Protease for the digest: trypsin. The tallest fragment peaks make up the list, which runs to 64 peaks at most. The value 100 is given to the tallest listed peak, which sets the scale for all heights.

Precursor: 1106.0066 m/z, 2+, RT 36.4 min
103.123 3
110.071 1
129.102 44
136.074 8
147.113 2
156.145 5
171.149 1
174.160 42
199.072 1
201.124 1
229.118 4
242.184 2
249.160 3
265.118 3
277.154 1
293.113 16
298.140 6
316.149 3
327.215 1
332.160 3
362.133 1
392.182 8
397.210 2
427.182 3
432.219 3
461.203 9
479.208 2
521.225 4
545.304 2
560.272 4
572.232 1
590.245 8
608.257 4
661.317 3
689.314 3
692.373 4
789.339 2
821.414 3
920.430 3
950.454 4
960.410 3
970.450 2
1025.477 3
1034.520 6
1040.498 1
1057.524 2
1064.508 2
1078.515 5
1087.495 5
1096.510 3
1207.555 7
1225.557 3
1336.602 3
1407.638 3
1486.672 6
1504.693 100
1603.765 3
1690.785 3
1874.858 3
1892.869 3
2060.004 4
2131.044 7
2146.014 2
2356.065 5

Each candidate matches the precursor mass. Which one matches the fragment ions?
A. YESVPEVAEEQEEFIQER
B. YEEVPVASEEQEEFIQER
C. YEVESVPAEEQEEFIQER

Pick C, YEVESVPAEEQEEFIQER. Totals of matched b and y ions: 11 for A, 11 for B and 16 for C.

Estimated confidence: confident, 99%
Fragment ions:
432.219 → y_3
545.304 → y_4
692.373 → y_5
821.414 → y_6
950.454 → y_7
1078.515 → y_8
1207.555 → y_9
1336.602 → y_10
1407.638 → y_11
1504.693 → y_12
1603.765 → y_13
1690.785 → y_14
293.113 → b_2
392.182 → b_3
521.225 → b_4
608.257 → b_5
1486.672 → y_12-18
590.245 → b_5-18
689.314 → b_6-18
265.118 → a_2
201.124 → internal-EV-28
229.118 → internal-EV
298.140 → internal-PAE
316.149 → internal-VES
397.210 → internal-VPAE
427.182 → internal-PAEE
136.074 → immonium Y